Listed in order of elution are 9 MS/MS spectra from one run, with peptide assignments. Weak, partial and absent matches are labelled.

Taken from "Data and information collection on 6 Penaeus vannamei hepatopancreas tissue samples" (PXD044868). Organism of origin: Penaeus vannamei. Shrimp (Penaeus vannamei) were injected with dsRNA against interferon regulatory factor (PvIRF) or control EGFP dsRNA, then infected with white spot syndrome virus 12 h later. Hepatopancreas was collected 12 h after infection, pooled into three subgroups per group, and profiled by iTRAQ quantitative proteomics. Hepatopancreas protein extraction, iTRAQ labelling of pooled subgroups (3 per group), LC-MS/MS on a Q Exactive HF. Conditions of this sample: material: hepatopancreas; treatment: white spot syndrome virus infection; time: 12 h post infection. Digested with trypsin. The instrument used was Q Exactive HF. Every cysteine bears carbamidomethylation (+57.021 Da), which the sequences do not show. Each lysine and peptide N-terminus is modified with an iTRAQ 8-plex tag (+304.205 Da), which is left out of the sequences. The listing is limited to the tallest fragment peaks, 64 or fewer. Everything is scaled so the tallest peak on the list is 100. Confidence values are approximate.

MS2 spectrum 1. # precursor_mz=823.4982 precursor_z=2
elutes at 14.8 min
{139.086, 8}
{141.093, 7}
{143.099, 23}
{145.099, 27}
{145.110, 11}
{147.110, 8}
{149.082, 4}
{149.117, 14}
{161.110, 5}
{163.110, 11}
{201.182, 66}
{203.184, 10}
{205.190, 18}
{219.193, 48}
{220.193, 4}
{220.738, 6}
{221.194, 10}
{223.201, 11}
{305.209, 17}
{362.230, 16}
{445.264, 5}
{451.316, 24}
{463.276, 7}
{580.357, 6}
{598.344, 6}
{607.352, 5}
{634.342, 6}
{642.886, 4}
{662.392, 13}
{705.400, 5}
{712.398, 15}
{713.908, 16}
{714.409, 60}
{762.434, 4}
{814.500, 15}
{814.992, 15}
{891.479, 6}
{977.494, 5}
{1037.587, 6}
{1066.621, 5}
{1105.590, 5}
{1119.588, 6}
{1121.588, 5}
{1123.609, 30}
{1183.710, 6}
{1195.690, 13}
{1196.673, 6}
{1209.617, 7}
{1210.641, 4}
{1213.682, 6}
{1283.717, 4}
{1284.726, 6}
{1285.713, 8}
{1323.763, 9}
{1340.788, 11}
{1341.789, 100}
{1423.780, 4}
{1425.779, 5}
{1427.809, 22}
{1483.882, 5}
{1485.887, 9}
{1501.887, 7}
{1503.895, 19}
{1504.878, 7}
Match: GTGNKEK [90%]
Interpreted peaks:
{139.086, 8} [?]
{141.093, 7} [?]
{143.099, 23} [?]
{145.099, 27} [?]
{145.110, 11} [?]
{147.110, 8} [?]
{149.082, 4} [?]
{149.117, 14} [?]
{161.110, 5} [?]
{163.110, 11} [?]
{201.182, 66} [?]
{203.184, 10} [?]
{205.190, 18} [?]
{219.193, 48} [?]
{220.193, 4} [?]
{220.738, 6} [?]
{221.194, 10} [?]
{223.201, 11} [?]
{305.209, 17} [tag ion]
{362.230, 16} [b1]
{445.264, 5} [b2-H2O]
{451.316, 24} [y1]
{463.276, 7} [b2]
{580.357, 6} [y2]
{598.344, 6} [b6 2+]
{607.352, 5} [?]
{634.342, 6} [b4]
{642.886, 4} [y6 2+]
{662.392, 13} [?]
{705.400, 5} [?]
{712.398, 15} [?]
{713.908, 16} [?]
{714.409, 60} [?]
{762.434, 4} [?]
{814.500, 15} [parent-H2O 2+]
{814.992, 15} [parent-NH3 2+]
{891.479, 6} [?]
{977.494, 5} [?]
{1037.587, 6} [?]
{1066.621, 5} [?]
{1105.590, 5} [?]
{1119.588, 6} [?]
{1121.588, 5} [?]
{1123.609, 30} [?]
{1183.710, 6} [y5]
{1195.690, 13} [b6]
{1196.673, 6} [?]
{1209.617, 7} [?]
{1210.641, 4} [?]
{1213.682, 6} [?]
{1283.717, 4} [?]
{1284.726, 6} [?]
{1285.713, 8} [?]
{1323.763, 9} [?]
{1340.788, 11} [?]
{1341.789, 100} [?]
{1423.780, 4} [?]
{1425.779, 5} [?]
{1427.809, 22} [?]
{1483.882, 5} [?]
{1485.887, 9} [?]
{1501.887, 7} [?]
{1503.895, 19} [?]
{1504.878, 7} [?]

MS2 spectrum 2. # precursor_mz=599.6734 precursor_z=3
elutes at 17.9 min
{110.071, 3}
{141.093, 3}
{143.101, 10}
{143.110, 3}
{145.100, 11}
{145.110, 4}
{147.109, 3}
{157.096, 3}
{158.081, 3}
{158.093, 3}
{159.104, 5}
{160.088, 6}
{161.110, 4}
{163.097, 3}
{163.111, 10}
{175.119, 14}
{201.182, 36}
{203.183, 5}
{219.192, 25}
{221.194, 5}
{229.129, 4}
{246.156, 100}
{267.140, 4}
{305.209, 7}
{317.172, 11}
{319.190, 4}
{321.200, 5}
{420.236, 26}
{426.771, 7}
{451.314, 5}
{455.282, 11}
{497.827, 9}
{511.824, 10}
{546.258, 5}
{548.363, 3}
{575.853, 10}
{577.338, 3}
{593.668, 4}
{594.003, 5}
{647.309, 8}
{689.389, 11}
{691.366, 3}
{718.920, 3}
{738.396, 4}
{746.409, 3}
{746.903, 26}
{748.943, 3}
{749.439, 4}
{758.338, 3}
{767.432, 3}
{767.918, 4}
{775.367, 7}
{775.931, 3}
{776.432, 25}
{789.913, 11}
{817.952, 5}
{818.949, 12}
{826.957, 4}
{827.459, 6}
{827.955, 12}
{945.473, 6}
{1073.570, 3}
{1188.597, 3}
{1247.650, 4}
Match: DKGIQTGQDAR [99%]
Interpreted peaks:
{110.071, 3} [?]
{141.093, 3} [?]
{143.101, 10} [?]
{143.110, 3} [?]
{145.100, 11} [?]
{145.110, 4} [?]
{147.109, 3} [?]
{157.096, 3} [?]
{158.081, 3} [?]
{158.093, 3} [y1-NH3]
{159.104, 5} [?]
{160.088, 6} [?]
{161.110, 4} [?]
{163.097, 3} [?]
{163.111, 10} [?]
{175.119, 14} [y1]
{201.182, 36} [?]
{203.183, 5} [?]
{219.192, 25} [?]
{221.194, 5} [?]
{229.129, 4} [y2-NH3]
{246.156, 100} [y2]
{267.140, 4} [?]
{305.209, 7} [?]
{317.172, 11} [?]
{319.190, 4} [?]
{321.200, 5} [?]
{420.236, 26} [b1]
{426.771, 7} [b2 2+]
{451.314, 5} [?]
{455.282, 11} [b3 2+]
{497.827, 9} [?]
{511.824, 10} [b4 2+]
{546.258, 5} [y5]
{548.363, 3} [?]
{575.853, 10} [b5 2+]
{577.338, 3} [?]
{593.668, 4} [parent-H2O 3+]
{594.003, 5} [parent-NH3 3+]
{647.309, 8} [y6]
{689.389, 11} [y10 2+]
{691.366, 3} [?]
{718.920, 3} [b8 2+]
{738.396, 4} [?]
{746.409, 3} [?]
{746.903, 26} [?]
{748.943, 3} [?]
{749.439, 4} [?]
{758.338, 3} [y7-NH3]
{767.432, 3} [b9-H2O 2+]
{767.918, 4} [b9-NH3 2+]
{775.367, 7} [y7]
{775.931, 3} [?]
{776.432, 25} [b9 2+]
{789.913, 11} [?]
{817.952, 5} [?]
{818.949, 12} [?]
{826.957, 4} [?]
{827.459, 6} [?]
{827.955, 12} [?]
{945.473, 6} [y9]
{1073.570, 3} [?]
{1188.597, 3} [?]
{1247.650, 4} [?]

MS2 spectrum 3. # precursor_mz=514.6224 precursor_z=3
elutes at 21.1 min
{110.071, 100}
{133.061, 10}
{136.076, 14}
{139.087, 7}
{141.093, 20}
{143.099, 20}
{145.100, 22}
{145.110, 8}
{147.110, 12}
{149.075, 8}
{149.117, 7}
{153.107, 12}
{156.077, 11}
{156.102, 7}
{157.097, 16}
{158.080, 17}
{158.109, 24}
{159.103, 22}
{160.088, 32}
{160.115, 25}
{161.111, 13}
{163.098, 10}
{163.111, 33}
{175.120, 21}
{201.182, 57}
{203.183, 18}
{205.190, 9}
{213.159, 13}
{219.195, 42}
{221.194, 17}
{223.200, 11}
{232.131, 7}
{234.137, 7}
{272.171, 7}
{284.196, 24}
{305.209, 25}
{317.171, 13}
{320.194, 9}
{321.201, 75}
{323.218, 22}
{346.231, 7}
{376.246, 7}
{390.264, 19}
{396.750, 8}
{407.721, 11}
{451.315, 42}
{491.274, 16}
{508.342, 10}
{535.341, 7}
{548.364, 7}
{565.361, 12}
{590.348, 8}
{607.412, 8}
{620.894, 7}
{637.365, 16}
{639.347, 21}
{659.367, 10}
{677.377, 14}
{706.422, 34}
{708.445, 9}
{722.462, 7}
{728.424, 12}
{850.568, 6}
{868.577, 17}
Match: ADVSHYNK [99%]
Interpreted peaks:
{110.071, 100} [immonium H]
{133.061, 10} [?]
{136.076, 14} [immonium Y]
{139.087, 7} [?]
{141.093, 20} [?]
{143.099, 20} [?]
{145.100, 22} [?]
{145.110, 8} [?]
{147.110, 12} [?]
{149.075, 8} [?]
{149.117, 7} [?]
{153.107, 12} [?]
{156.077, 11} [?]
{156.102, 7} [?]
{157.097, 16} [?]
{158.080, 17} [?]
{158.109, 24} [?]
{159.103, 22} [?]
{160.088, 32} [?]
{160.115, 25} [?]
{161.111, 13} [?]
{163.098, 10} [?]
{163.111, 33} [?]
{175.120, 21} [?]
{201.182, 57} [?]
{203.183, 18} [?]
{205.190, 9} [?]
{213.159, 13} [?]
{219.195, 42} [?]
{221.194, 17} [?]
{223.200, 11} [?]
{232.131, 7} [?]
{234.137, 7} [?]
{272.171, 7} [?]
{284.196, 24} [?]
{305.209, 25} [?]
{317.171, 13} [?]
{320.194, 9} [?]
{321.201, 75} [?]
{323.218, 22} [?]
{346.231, 7} [?]
{376.246, 7} [b1]
{390.264, 19} [?]
{396.750, 8} [?]
{407.721, 11} [b5 2+]
{451.315, 42} [y1]
{491.274, 16} [b2]
{508.342, 10} [?]
{535.341, 7} [?]
{548.364, 7} [?]
{565.361, 12} [y2]
{590.348, 8} [b3]
{607.412, 8} [?]
{620.894, 7} [?]
{637.365, 16} [?]
{639.347, 21} [?]
{659.367, 10} [b4-H2O]
{677.377, 14} [b4]
{706.422, 34} [?]
{708.445, 9} [?]
{722.462, 7} [?]
{728.424, 12} [y3]
{850.568, 6} [?]
{868.577, 17} [?]

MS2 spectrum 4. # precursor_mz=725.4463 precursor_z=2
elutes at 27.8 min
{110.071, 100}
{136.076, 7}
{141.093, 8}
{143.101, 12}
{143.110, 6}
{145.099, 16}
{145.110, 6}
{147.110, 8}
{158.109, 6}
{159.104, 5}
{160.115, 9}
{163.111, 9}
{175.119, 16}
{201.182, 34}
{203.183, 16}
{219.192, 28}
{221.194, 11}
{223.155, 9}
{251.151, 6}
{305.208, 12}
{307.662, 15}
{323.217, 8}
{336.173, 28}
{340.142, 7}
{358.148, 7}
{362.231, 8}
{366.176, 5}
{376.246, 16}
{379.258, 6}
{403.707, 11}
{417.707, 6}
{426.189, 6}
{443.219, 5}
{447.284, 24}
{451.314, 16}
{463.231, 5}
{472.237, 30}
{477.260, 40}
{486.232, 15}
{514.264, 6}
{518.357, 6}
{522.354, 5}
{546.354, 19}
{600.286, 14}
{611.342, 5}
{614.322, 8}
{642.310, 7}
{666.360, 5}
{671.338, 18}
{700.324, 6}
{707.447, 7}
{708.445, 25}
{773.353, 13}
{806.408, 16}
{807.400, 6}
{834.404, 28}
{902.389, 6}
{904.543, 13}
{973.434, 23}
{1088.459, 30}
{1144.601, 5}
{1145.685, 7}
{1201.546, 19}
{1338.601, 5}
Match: AAVPDAVAK [90%]
Interpreted peaks:
{110.071, 100} [?]
{136.076, 7} [?]
{141.093, 8} [?]
{143.101, 12} [?]
{143.110, 6} [?]
{145.099, 16} [?]
{145.110, 6} [?]
{147.110, 8} [?]
{158.109, 6} [?]
{159.104, 5} [?]
{160.115, 9} [?]
{163.111, 9} [?]
{175.119, 16} [?]
{201.182, 34} [?]
{203.183, 16} [?]
{219.192, 28} [?]
{221.194, 11} [?]
{223.155, 9} [?]
{251.151, 6} [?]
{305.208, 12} [?]
{307.662, 15} [?]
{323.217, 8} [?]
{336.173, 28} [?]
{340.142, 7} [?]
{358.148, 7} [?]
{362.231, 8} [?]
{366.176, 5} [?]
{376.246, 16} [b1]
{379.258, 6} [?]
{403.707, 11} [?]
{417.707, 6} [?]
{426.189, 6} [?]
{443.219, 5} [?]
{447.284, 24} [b2]
{451.314, 16} [y1]
{463.231, 5} [?]
{472.237, 30} [?]
{477.260, 40} [?]
{486.232, 15} [?]
{514.264, 6} [?]
{518.357, 6} [a3]
{522.354, 5} [y2]
{546.354, 19} [b3]
{600.286, 14} [?]
{611.342, 5} [?]
{614.322, 8} [?]
{642.310, 7} [?]
{666.360, 5} [?]
{671.338, 18} [?]
{700.324, 6} [?]
{707.447, 7} [?]
{708.445, 25} [?]
{773.353, 13} [?]
{806.408, 16} [?]
{807.400, 6} [?]
{834.404, 28} [?]
{902.389, 6} [?]
{904.543, 13} [y6]
{973.434, 23} [?]
{1088.459, 30} [?]
{1144.601, 5} [?]
{1145.685, 7} [?]
{1201.546, 19} [?]
{1338.601, 5} [?]
Probably mixed in: GDHGYHLDAEMQAHMR [z=3] - y1 175.12, y3 443.22, b2 477.26, y5 642.31, b4 671.34, y6 773.35, b5 834.40, y7 902.39, y8 973.43, y9 1088.46, y10 1201.55, y11 1338.60

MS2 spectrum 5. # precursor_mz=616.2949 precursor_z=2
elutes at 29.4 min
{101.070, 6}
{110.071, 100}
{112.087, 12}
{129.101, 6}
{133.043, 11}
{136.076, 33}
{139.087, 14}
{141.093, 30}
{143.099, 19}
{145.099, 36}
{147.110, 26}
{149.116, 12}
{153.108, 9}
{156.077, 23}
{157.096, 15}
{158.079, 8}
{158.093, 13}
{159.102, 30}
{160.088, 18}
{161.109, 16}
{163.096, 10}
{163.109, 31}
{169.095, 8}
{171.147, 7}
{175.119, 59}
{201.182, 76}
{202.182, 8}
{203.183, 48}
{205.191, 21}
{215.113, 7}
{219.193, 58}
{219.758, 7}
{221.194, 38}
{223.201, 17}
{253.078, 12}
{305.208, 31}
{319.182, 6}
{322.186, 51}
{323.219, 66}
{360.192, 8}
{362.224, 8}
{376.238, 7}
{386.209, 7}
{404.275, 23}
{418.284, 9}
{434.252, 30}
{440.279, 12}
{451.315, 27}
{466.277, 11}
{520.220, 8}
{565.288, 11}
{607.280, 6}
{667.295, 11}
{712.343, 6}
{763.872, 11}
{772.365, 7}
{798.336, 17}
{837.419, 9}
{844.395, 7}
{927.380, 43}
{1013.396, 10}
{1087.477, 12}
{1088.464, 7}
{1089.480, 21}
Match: EMFCGAGR [90%]
Interpreted peaks:
{101.070, 6} [?]
{110.071, 100} [?]
{112.087, 12} [immonium R-NH3]
{129.101, 6} [?]
{133.043, 11} [immonium C(cam)]
{136.076, 33} [?]
{139.087, 14} [?]
{141.093, 30} [?]
{143.099, 19} [?]
{145.099, 36} [?]
{147.110, 26} [?]
{149.116, 12} [?]
{153.108, 9} [?]
{156.077, 23} [?]
{157.096, 15} [?]
{158.079, 8} [?]
{158.093, 13} [y1-NH3]
{159.102, 30} [?]
{160.088, 18} [?]
{161.109, 16} [?]
{163.096, 10} [?]
{163.109, 31} [?]
{169.095, 8} [?]
{171.147, 7} [?]
{175.119, 59} [y1]
{201.182, 76} [?]
{202.182, 8} [?]
{203.183, 48} [?]
{205.191, 21} [?]
{215.113, 7} [y2-NH3]
{219.193, 58} [?]
{219.758, 7} [?]
{221.194, 38} [?]
{223.201, 17} [?]
{253.078, 12} [?]
{305.208, 31} [tag ion]
{319.182, 6} [?]
{322.186, 51} [?]
{323.219, 66} [?]
{360.192, 8} [y4]
{362.224, 8} [?]
{376.238, 7} [?]
{386.209, 7} [?]
{404.275, 23} [?]
{418.284, 9} [?]
{434.252, 30} [b1]
{440.279, 12} [?]
{451.315, 27} [?]
{466.277, 11} [?]
{520.220, 8} [y5]
{565.288, 11} [b2]
{607.280, 6} [parent-H2O 2+]
{667.295, 11} [y6]
{712.343, 6} [?]
{763.872, 11} [?]
{772.365, 7} [?]
{798.336, 17} [y7]
{837.419, 9} [?]
{844.395, 7} [?]
{927.380, 43} [?]
{1013.396, 10} [?]
{1087.477, 12} [?]
{1088.464, 7} [?]
{1089.480, 21} [?]

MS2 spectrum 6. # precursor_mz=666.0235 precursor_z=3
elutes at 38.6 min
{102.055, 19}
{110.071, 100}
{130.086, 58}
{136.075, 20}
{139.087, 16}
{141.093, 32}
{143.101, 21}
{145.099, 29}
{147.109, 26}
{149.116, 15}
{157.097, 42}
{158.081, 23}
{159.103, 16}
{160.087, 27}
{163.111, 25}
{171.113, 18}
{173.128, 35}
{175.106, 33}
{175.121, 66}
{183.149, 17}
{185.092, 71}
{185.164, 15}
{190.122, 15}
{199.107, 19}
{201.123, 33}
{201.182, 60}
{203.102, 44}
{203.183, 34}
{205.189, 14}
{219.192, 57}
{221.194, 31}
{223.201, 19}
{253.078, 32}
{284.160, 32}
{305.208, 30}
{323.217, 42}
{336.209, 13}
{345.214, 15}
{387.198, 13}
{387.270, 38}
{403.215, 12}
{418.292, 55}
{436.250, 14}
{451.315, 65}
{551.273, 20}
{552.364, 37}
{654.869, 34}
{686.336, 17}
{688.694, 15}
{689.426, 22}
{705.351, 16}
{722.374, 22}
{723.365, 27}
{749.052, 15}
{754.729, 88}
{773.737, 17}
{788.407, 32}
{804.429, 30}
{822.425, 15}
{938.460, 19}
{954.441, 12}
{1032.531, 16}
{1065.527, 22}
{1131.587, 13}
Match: MDATVNELEHTK [99%]
Interpreted peaks:
{102.055, 19} [immonium E]
{110.071, 100} [immonium H]
{130.086, 58} [?]
{136.075, 20} [?]
{139.087, 16} [?]
{141.093, 32} [?]
{143.101, 21} [?]
{145.099, 29} [?]
{147.109, 26} [?]
{149.116, 15} [?]
{157.097, 42} [?]
{158.081, 23} [?]
{159.103, 16} [?]
{160.087, 27} [?]
{163.111, 25} [?]
{171.113, 18} [?]
{173.128, 35} [?]
{175.106, 33} [?]
{175.121, 66} [?]
{183.149, 17} [?]
{185.092, 71} [?]
{185.164, 15} [?]
{190.122, 15} [?]
{199.107, 19} [?]
{201.123, 33} [?]
{201.182, 60} [?]
{203.102, 44} [?]
{203.183, 34} [?]
{205.189, 14} [?]
{219.192, 57} [?]
{221.194, 31} [?]
{223.201, 19} [?]
{253.078, 32} [?]
{284.160, 32} [?]
{305.208, 30} [tag ion]
{323.217, 42} [?]
{336.209, 13} [y3-H2O 2+]
{345.214, 15} [y3 2+]
{387.198, 13} [?]
{387.270, 38} [?]
{403.215, 12} [?]
{418.292, 55} [?]
{436.250, 14} [b1]
{451.315, 65} [y1]
{551.273, 20} [b2]
{552.364, 37} [y2]
{654.869, 34} [?]
{686.336, 17} [?]
{688.694, 15} [?]
{689.426, 22} [y3]
{705.351, 16} [b4-H2O]
{722.374, 22} [?]
{723.365, 27} [b4]
{749.052, 15} [?]
{754.729, 88} [?]
{773.737, 17} [?]
{788.407, 32} [?]
{804.429, 30} [b5-H2O]
{822.425, 15} [b5]
{938.460, 19} [?]
{954.441, 12} [?]
{1032.531, 16} [?]
{1065.527, 22} [b7]
{1131.587, 13} [?]

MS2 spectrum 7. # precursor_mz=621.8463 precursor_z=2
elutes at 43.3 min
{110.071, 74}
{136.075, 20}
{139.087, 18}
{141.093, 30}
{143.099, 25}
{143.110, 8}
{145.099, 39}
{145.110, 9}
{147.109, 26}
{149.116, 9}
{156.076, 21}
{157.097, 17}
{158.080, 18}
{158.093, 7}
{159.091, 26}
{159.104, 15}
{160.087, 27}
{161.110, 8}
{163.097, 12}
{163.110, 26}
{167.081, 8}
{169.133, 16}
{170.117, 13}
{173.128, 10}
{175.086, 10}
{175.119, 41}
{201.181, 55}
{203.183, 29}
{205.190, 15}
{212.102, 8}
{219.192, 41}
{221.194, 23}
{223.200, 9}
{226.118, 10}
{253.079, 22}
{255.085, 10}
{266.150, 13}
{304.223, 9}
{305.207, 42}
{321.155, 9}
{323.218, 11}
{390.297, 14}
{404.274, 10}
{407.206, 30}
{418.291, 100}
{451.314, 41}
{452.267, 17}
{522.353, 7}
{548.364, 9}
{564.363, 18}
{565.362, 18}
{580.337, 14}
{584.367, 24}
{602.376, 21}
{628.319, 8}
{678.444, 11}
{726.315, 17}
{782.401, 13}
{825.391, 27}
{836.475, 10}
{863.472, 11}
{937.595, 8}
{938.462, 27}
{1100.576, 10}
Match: IVGFDMTR [95%]
Interpreted peaks:
{110.071, 74} [?]
{136.075, 20} [?]
{139.087, 18} [?]
{141.093, 30} [?]
{143.099, 25} [?]
{143.110, 8} [?]
{145.099, 39} [?]
{145.110, 9} [?]
{147.109, 26} [?]
{149.116, 9} [?]
{156.076, 21} [?]
{157.097, 17} [?]
{158.080, 18} [?]
{158.093, 7} [y1-NH3]
{159.091, 26} [?]
{159.104, 15} [?]
{160.087, 27} [?]
{161.110, 8} [?]
{163.097, 12} [?]
{163.110, 26} [?]
{167.081, 8} [?]
{169.133, 16} [?]
{170.117, 13} [?]
{173.128, 10} [?]
{175.086, 10} [?]
{175.119, 41} [y1]
{201.181, 55} [?]
{203.183, 29} [?]
{205.190, 15} [?]
{212.102, 8} [?]
{219.192, 41} [?]
{221.194, 23} [?]
{223.200, 9} [?]
{226.118, 10} [?]
{253.079, 22} [?]
{255.085, 10} [?]
{266.150, 13} [?]
{304.223, 9} [?]
{305.207, 42} [?]
{321.155, 9} [?]
{323.218, 11} [?]
{390.297, 14} [a1]
{404.274, 10} [?]
{407.206, 30} [y3]
{418.291, 100} [b1]
{451.314, 41} [?]
{452.267, 17} [?]
{522.353, 7} [?]
{548.364, 9} [?]
{564.363, 18} [?]
{565.362, 18} [?]
{580.337, 14} [?]
{584.367, 24} [?]
{602.376, 21} [?]
{628.319, 8} [?]
{678.444, 11} [?]
{726.315, 17} [y6]
{782.401, 13} [?]
{825.391, 27} [y7]
{836.475, 10} [b5]
{863.472, 11} [?]
{937.595, 8} [?]
{938.462, 27} [?]
{1100.576, 10} [?]

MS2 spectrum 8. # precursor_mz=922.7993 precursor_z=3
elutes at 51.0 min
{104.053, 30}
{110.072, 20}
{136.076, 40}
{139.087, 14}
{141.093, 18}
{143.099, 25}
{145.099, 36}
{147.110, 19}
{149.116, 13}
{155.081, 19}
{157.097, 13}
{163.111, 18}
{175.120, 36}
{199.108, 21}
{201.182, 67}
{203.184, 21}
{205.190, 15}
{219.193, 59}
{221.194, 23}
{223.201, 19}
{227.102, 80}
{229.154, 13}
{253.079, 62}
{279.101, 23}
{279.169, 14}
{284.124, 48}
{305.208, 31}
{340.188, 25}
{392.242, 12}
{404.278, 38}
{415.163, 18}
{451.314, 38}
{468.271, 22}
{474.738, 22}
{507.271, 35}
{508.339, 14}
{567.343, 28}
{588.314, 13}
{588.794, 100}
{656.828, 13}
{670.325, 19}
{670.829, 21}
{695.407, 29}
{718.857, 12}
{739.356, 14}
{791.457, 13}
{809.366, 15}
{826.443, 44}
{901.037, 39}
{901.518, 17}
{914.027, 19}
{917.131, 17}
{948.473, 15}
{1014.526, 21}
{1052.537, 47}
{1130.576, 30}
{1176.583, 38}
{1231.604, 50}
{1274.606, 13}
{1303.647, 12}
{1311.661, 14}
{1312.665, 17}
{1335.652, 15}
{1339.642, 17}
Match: SDMTPEELAALEREEFATGPLR [60%] or something unlisted [40%]
Interpreted peaks:
{104.053, 30} [immonium M]
{110.072, 20} [?]
{136.076, 40} [?]
{139.087, 14} [?]
{141.093, 18} [?]
{143.099, 25} [?]
{145.099, 36} [?]
{147.110, 19} [?]
{149.116, 13} [?]
{155.081, 19} [?]
{157.097, 13} [?]
{163.111, 18} [?]
{175.120, 36} [y1]
{199.108, 21} [?]
{201.182, 67} [?]
{203.184, 21} [?]
{205.190, 15} [?]
{219.193, 59} [?]
{221.194, 23} [?]
{223.201, 19} [?]
{227.102, 80} [?]
{229.154, 13} [?]
{253.079, 62} [?]
{279.101, 23} [?]
{279.169, 14} [?]
{284.124, 48} [?]
{305.208, 31} [?]
{340.188, 25} [?]
{392.242, 12} [b1]
{404.278, 38} [?]
{415.163, 18} [?]
{451.314, 38} [?]
{468.271, 22} [?]
{474.738, 22} [?]
{507.271, 35} [b2]
{508.339, 14} [?]
{567.343, 28} [?]
{588.314, 13} [y10 2+]
{588.794, 100} [?]
{656.828, 13} [?]
{670.325, 19} [?]
{670.829, 21} [?]
{695.407, 29} [?]
{718.857, 12} [?]
{739.356, 14} [b4]
{791.457, 13} [?]
{809.366, 15} [?]
{826.443, 44} [?]
{901.037, 39} [?]
{901.518, 17} [?]
{914.027, 19} [?]
{917.131, 17} [parent-NH3 3+]
{948.473, 15} [?]
{1014.526, 21} [y18 2+]
{1052.537, 47} [?]
{1130.576, 30} [y20 2+]
{1176.583, 38} [?]
{1231.604, 50} [b20-NH3 2+]
{1274.606, 13} [?]
{1303.647, 12} [?]
{1311.661, 14} [?]
{1312.665, 17} [?]
{1335.652, 15} [?]
{1339.642, 17} [?]

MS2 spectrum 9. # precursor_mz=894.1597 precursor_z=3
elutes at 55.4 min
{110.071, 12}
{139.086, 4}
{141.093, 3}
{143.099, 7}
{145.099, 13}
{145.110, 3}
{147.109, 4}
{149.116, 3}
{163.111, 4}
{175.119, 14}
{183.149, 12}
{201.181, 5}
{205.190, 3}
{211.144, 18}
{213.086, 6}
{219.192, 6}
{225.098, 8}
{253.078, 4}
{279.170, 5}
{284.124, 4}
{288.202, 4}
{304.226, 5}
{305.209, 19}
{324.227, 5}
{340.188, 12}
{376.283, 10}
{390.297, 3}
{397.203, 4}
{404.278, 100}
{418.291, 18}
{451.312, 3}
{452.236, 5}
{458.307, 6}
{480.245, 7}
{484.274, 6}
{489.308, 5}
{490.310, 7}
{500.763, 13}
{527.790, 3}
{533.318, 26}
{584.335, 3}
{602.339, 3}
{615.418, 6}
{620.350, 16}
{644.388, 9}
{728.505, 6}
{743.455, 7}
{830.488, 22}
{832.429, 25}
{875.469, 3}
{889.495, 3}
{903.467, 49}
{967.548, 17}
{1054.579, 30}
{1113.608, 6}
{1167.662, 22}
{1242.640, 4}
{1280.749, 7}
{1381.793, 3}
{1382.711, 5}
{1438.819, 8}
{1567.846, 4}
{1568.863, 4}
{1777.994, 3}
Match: IDSPDAPLEGTIISHSVWGILR [99%]
Interpreted peaks:
{110.071, 12} [immonium H]
{139.086, 4} [?]
{141.093, 3} [?]
{143.099, 7} [?]
{145.099, 13} [?]
{145.110, 3} [?]
{147.109, 4} [?]
{149.116, 3} [?]
{163.111, 4} [?]
{175.119, 14} [y1]
{183.149, 12} [internal PL-CO]
{201.181, 5} [?]
{205.190, 3} [?]
{211.144, 18} [internal PL]
{213.086, 6} [internal PD]
{219.192, 6} [?]
{225.098, 8} [internal SH]
{253.078, 4} [?]
{279.170, 5} [?]
{284.124, 4} [internal PDA]
{288.202, 4} [y2]
{304.226, 5} [?]
{305.209, 19} [?]
{324.227, 5} [?]
{340.188, 12} [internal PLE]
{376.283, 10} [?]
{390.297, 3} [a1]
{397.203, 4} [?]
{404.278, 100} [?]
{418.291, 18} [b1]
{451.312, 3} [?]
{452.236, 5} [?]
{458.307, 6} [y4]
{480.245, 7} [?]
{484.274, 6} [y8 2+]
{489.308, 5} [?]
{490.310, 7} [?]
{500.763, 13} [?]
{527.790, 3} [y9 2+]
{533.318, 26} [b2]
{584.335, 3} [y10 2+]
{602.339, 3} [b3-H2O]
{615.418, 6} [?]
{620.350, 16} [b3]
{644.388, 9} [y5]
{728.505, 6} [?]
{743.455, 7} [y6]
{830.488, 22} [y7]
{832.429, 25} [b5]
{875.469, 3} [?]
{889.495, 3} [y16 2+]
{903.467, 49} [b6]
{967.548, 17} [y8]
{1054.579, 30} [y9]
{1113.608, 6} [b8]
{1167.662, 22} [y10]
{1242.640, 4} [b9]
{1280.749, 7} [y11]
{1381.793, 3} [y12]
{1382.711, 5} [b11-H2O]
{1438.819, 8} [y13]
{1567.846, 4} [y14]
{1568.863, 4} [y14 isotope]
{1777.994, 3} [y16]